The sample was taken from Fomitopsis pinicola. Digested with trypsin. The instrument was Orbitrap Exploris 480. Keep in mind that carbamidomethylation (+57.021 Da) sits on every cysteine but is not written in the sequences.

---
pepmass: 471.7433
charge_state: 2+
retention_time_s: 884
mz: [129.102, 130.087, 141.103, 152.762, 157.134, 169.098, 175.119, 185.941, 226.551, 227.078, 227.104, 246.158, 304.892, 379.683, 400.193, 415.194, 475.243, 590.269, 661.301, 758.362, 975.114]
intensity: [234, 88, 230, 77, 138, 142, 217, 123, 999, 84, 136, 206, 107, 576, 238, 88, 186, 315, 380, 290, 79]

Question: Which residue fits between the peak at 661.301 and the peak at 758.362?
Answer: The peaks are 97.061 apart, matching proline (P) with residue mass 97.053.

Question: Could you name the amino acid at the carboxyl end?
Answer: It is arginine (R).

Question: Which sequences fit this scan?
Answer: LAPADYHR
Probability correct: 0.99

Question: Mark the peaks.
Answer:
175.119	y1
475.243	y3
590.269	y4
661.301	y5
758.362	y6
379.683	y6 2+
157.134	a2
141.103	int. AP-CO
169.098	int. AP

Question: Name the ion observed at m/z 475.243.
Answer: For m/z 475.243, the assignment is y3: the last 3 residues (YHR), charge 1+.

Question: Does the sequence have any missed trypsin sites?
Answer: The peptide contains none.

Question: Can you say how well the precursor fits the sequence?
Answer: The mass error is +0.1 ppm, as the calculated m/z is 471.7432.

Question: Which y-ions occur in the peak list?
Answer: y1, y3, y4, y5 and y6.